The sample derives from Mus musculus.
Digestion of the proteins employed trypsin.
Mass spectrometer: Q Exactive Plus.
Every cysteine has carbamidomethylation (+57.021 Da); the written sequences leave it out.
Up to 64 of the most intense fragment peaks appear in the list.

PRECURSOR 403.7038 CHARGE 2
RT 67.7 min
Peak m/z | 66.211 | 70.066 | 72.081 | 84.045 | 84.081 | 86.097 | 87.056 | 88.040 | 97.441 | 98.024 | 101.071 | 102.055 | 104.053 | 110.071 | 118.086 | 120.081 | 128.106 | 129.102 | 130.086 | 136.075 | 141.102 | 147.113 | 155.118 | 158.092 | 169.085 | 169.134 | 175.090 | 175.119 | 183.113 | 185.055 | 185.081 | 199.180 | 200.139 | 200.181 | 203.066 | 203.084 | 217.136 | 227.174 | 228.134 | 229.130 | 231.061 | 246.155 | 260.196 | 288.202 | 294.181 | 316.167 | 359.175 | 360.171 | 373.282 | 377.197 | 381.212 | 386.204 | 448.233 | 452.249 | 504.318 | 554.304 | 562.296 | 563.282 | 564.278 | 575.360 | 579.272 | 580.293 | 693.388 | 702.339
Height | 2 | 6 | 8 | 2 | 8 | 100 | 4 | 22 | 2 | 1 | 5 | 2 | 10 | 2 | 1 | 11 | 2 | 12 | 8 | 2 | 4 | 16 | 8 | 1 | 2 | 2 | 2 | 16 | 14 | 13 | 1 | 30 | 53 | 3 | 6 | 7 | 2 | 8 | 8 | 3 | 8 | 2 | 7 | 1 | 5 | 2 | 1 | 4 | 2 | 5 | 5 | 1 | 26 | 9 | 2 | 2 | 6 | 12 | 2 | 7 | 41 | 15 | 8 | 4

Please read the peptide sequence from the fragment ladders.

The precursor's neutral mass is 805.393 Da, given m/z 403.7038 and charge 2+.

From a start of water plus a proton (19.018), the y ions read from the C-terminal end:
y1 175.119: +156.101 = R
y2 246.155: +71.036 = A
y3 377.197: +131.042 = M
y4 448.233: +71.036 = A
y5 579.272: +131.039 = M
Gap between the last y ion and the whole peptide (MH+): 227.13 = a mass that would fit A + R, or L/I + N, or Q + V

For the b series, read from the N-terminus and start from a proton (1.007):
b2 228.134: +227.127 = a mass that would fit A + R, or L/I + N, or Q + V
b3 359.175: +131.041 = M

These singly charged ions give only part of the sequence: [227.127]MAMAR.

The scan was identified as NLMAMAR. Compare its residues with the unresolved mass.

227.127 Da is NL, whose residues add up to 227.127.
Its calculated mass is 805.394 Da, and the precursor gives 805.393.

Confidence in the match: 99%
Annotated peaks: imm L/I at 86.097; a1 at 87.056; imm M at 104.053; y1-NH3 at 158.092; MA-CO internal at 175.090; y1 at 175.119; a2 at 200.139; MA internal at 203.084; b2 at 228.134; y2-NH3 at 229.130; y2 at 246.155; LMA internal at 316.167; b3 at 359.175; y3-NH3 at 360.171; y3 at 377.197; y4 at 448.233; y5 at 579.272